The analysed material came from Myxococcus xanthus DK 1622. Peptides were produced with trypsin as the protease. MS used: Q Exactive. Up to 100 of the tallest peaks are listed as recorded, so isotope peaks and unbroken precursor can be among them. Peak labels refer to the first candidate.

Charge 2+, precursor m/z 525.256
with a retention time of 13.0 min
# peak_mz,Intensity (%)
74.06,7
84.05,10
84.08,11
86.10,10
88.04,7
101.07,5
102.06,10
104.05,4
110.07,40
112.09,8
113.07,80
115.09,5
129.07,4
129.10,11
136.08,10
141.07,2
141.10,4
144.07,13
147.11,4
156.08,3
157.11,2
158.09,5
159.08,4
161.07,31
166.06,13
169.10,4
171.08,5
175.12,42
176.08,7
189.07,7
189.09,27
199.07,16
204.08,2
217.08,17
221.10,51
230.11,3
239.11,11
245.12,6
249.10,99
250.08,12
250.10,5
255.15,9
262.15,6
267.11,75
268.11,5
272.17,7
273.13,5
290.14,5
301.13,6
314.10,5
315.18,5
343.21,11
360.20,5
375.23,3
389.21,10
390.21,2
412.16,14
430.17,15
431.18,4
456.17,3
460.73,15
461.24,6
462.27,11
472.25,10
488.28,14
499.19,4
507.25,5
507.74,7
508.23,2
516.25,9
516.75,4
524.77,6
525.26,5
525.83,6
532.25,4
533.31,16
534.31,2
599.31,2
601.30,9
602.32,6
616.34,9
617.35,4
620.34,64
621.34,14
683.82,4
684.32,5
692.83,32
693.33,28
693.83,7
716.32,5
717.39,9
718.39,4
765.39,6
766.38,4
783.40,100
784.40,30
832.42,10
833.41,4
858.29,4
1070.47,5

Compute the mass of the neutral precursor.
First m/z − 1.00728, then × 2: 1048.497 Da.

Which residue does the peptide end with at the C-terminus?
It is arginine (R).

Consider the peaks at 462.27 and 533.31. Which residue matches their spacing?
The spacing comes out at 71.04. That corresponds to alanine (A), residue mass 71.04.

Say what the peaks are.
* 175.12 = y1 +R
* 262.15 = y2 +S
* 375.23 = y3 +L
* 462.27 = y4 +S
* 533.31 = y5 +A
* 620.34 = y6 +S
* 783.40 = y7 +Y
* 460.73 = y8^2 +H
* 267.11 = b2 +EH
* 430.17 = b3 +Y
* 157.11 = y1-H2O
* 158.09 = y1-NH3
* 245.12 = y2-NH3
* 765.39 = y7-H2O
* 249.10 = b2-H2O
* 412.16 = b3-H2O
* 499.19 = b4-H2O
* 102.06 = a1
* 239.11 = a2
* 516.25 = precursor-H2O^2
* 141.07 = int(SA-H2O)
* 159.08 = int(SA)
* 273.13 = int(HY-CO)
* 301.13 = int(HY)
* 84.05 = Imm-E-H2O
* 86.10 = Imm-L/I
* 110.07 = Imm-H
* 112.09 = Imm-R-NH3
* 136.08 = Imm-Y
* 250.10 = b2-H2O 13C
* 268.11 = b2 13C
* 431.18 = b3 13C
* 461.24 = y8^2 13C
* 516.75 = precursor-H2O^2 13C
* 534.31 = y5 13C
* 621.34 = y6 13C
* 784.40 = y7 13C

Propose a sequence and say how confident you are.
EHYSASLSR
Confidence in the match: 0.99

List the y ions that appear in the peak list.
y1, y2, y3, y4, y5, y6, y7 and y8.